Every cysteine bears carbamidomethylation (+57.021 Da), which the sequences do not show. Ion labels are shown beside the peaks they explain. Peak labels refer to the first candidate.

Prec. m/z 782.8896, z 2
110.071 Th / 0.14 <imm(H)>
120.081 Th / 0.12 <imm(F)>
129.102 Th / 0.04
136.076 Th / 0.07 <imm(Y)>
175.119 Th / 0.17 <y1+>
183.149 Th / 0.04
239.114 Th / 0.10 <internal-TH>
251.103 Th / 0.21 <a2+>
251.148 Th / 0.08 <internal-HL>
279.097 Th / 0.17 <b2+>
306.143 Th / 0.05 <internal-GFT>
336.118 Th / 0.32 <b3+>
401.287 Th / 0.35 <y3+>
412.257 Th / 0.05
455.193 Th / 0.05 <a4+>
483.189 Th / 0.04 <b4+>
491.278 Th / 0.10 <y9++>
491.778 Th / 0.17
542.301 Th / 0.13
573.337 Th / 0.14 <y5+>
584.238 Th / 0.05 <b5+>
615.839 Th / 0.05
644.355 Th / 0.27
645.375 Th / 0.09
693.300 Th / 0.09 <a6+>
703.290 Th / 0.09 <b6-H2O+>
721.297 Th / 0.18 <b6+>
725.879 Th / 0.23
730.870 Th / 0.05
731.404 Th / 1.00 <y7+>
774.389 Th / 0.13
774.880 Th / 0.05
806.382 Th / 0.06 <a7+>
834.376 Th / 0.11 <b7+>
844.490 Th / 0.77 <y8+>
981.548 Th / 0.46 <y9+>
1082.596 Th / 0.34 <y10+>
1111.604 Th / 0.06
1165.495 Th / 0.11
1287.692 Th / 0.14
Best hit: DYGFTHLSAGDLLR 0.99
Modifications: none
Elemental formula: C70H105N19O22
Precursor mass error: -2.2 ppm
Intensity explained: 76%
Bonds covered: 9 of 13
Observed mass: 1563.765 Da

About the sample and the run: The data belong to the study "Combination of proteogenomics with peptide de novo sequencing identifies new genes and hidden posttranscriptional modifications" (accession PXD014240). The sample was sourced from Sordaria macrospora. Recorded for this sample: strain: R19027 (wild type); genotype: wild type; genome: PRJNA391581; material: mycelium; time: 7 days; medium: BMM liquid medium; method: trypsin digestion, pH 8. Proteolytic enzyme: trypsin.